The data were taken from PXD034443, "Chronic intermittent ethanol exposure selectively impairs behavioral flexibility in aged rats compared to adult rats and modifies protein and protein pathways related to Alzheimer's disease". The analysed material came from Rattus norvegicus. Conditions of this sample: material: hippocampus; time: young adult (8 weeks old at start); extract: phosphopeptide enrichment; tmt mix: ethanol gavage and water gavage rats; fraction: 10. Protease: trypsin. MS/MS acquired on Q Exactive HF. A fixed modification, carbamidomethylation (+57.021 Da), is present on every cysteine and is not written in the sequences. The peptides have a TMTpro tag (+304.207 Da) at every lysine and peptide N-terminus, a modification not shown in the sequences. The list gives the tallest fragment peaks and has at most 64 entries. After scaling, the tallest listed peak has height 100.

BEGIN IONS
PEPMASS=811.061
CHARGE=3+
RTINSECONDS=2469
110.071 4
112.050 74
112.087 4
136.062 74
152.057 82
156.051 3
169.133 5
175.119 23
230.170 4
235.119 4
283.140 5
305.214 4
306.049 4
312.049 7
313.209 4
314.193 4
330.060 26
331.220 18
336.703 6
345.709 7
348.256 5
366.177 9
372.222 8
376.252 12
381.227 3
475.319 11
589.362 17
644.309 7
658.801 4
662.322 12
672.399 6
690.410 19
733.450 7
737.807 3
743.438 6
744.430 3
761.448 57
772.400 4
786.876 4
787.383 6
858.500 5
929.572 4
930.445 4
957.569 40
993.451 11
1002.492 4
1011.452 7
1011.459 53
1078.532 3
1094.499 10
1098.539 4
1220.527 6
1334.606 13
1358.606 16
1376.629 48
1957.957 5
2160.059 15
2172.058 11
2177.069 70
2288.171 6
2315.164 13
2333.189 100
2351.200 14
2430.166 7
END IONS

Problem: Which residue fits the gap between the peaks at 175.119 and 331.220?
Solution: The observed gap, 156.101, agrees with the residue mass of arginine (R), 156.101.

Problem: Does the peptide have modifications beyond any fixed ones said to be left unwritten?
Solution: Yes: phosphorylation on T11.

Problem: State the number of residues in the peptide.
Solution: It has 19 residues.

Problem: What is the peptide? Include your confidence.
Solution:
  AVNTAPVPGQT(+79.97)PHDESDRR (99%)

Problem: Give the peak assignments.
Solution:
m/z 175.119: y1
m/z 331.220: y2
m/z 662.322: y5
m/z 1011.459: y8
m/z 737.807: y12^2
m/z 376.252: b1
m/z 475.319: b2
m/z 589.362: b3
m/z 690.410: b4
m/z 761.448: b5
m/z 858.500: b6
m/z 957.569: b7
m/z 313.209: y2-H2O
m/z 314.193: y2-NH3
m/z 644.309: y5-H2O
m/z 1094.499: y9-H3PO4
m/z 1376.629: y12-H3PO4
m/z 786.876: y14-H3PO4^2
m/z 1957.957: y18-H3PO4
m/z 672.399: b4-H2O
m/z 743.438: b5-H2O
m/z 348.256: a1
m/z 733.450: a5
m/z 929.572: a7
m/z 283.140: internal PGQ
m/z 110.071: imm(H)
m/z 112.087: imm(R-NH3)
m/z 305.214: tag ion
m/z 787.383: y14-H3PO4^2 13C

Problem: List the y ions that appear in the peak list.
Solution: y1, y2, y5, y8 and y12.

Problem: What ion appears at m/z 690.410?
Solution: The m/z 690.410 peak is b4, meaning the first 4 residues (AVNT), charge 1+.